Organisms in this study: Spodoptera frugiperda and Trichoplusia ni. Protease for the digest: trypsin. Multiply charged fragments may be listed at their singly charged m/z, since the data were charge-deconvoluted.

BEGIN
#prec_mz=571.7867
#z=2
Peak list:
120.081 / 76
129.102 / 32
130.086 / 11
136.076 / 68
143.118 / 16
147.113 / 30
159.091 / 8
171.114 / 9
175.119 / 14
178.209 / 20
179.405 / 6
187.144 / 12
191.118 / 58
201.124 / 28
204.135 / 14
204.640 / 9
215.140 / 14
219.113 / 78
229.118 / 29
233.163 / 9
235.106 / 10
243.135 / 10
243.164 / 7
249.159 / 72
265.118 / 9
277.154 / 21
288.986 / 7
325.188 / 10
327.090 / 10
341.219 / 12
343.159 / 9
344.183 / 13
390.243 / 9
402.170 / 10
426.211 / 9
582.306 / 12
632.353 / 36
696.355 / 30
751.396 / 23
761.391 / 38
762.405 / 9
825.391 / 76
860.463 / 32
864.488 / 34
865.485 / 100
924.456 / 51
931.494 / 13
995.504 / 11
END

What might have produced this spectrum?
FAVENFM[Oxidation]LR
Match probability: 0.99

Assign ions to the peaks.
120.08: imm F | 175.12: y1 | 191.12: a2 | 219.11: b2 | 343.16: int. VEN | 582.31: y4 | 632.35: y5-CH4SO | 696.36: y5 | 761.39: y6-CH4SO | 825.39: y6 | 860.46: y7-CH4SO | 924.46: y7 | 931.49: y8-CH4SO | 995.50: y8

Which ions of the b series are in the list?
b2.

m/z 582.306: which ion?
That peak, m/z 582.306, is y4: the last 4 residues (FMLR), charge 1+.